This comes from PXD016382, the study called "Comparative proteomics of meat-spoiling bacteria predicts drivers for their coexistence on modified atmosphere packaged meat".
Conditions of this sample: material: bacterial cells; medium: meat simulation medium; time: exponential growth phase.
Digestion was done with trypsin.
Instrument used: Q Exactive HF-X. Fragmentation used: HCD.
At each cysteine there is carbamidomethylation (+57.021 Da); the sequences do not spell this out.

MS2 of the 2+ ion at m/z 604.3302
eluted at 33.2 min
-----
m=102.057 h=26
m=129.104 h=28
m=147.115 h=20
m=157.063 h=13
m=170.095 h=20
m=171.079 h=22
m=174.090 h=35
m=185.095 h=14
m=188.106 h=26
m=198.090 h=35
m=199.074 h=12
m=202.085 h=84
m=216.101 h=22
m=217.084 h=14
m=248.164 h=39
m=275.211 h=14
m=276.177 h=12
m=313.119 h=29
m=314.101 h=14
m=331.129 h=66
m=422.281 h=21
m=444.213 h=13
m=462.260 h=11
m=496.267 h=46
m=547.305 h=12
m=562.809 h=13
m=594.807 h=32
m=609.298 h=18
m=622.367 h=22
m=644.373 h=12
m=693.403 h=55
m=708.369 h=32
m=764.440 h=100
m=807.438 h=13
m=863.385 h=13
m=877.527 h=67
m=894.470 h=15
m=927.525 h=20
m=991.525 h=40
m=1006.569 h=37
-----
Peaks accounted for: y1 +K 147.115, y2 +K 275.211, y3 +F 422.281, y5 +AE 622.367, y6 +A 693.403, y7 +A 764.440, y8 +L 877.527, y9 +E 1006.569, y10++ +S 547.305, b2 +NS 202.085, b3 +E 331.129, b4 +L 444.213, y1-H2O 129.104, b3-H2O 313.119, b3-NH3 314.101, a2 174.090, internal-SE-H2O 199.074, internal-SE 217.084, imm. E 102.057
Candidate: NSELAAAEFKK
Assignment confidence: near certain
Formula: C53H86N14O18; Calculated mass: 1206.6245 Da; Precursor error: +17.7 ppm; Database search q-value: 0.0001; Order taken from the database: A7-E8